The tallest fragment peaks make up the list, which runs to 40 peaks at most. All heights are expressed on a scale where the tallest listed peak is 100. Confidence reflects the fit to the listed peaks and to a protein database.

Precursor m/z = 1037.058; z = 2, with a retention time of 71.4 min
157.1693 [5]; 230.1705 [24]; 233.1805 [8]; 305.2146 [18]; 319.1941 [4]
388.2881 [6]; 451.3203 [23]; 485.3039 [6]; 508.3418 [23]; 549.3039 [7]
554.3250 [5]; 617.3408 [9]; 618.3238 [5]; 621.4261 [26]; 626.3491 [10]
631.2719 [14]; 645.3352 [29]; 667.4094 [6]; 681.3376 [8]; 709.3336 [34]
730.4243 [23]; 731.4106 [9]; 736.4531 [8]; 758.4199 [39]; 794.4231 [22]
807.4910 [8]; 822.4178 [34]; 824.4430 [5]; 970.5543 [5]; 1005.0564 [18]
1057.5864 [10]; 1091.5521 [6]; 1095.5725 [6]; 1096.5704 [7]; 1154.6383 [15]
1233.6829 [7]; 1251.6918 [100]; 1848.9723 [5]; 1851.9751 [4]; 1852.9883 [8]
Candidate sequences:
1) [TMTpro]-PM[Oxidation]C[Carbamidomethyl]IPPSYADLGK[TMTpro] (confident)
Molecular formula: C80[13C]14H151N17[15N]4O26S2; Calculated monoisotopic mass: 2072.0932 Da; Backbone bonds with an ion: 11 of 12; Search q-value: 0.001; Protein match: Non-selective voltage-gated ion channel VDAC2 (VDAC2, P45880); Residues: 11-23; Species: Homo sapiens; Neutral mass: 2072.101 Da; Residues the ladder does not order: P1-M2
Ion assignments: {"tag ion": 305.21, "y1": 451.32, "b2-CH4SO": 485.30, "y2": 508.34, "b2": 549.30, "y9-H2O^2": 617.34, "y3": 621.43, "y9^2": 626.35, "int. PPSYAD": 631.27, "b3-CH4SO": 645.34, "a3": 681.34, "b3": 709.33, "y4": 736.45, "b4-CH4SO": 758.42, "a4": 794.42, "y5": 807.49, "b4": 822.42, "y6": 970.55, "parent-CH4SO^2": 1005.06, "y7": 1057.59, "y8": 1154.64, "y9-H2O": 1233.68, "y9": 1251.69}

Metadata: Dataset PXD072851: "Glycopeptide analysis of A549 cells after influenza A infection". The sample: organism: Homo sapiens; influenza A virus; strain: A549; material: cells; fraction: F14. Proteolysis: trypsin. Fragmentation mode: HCD.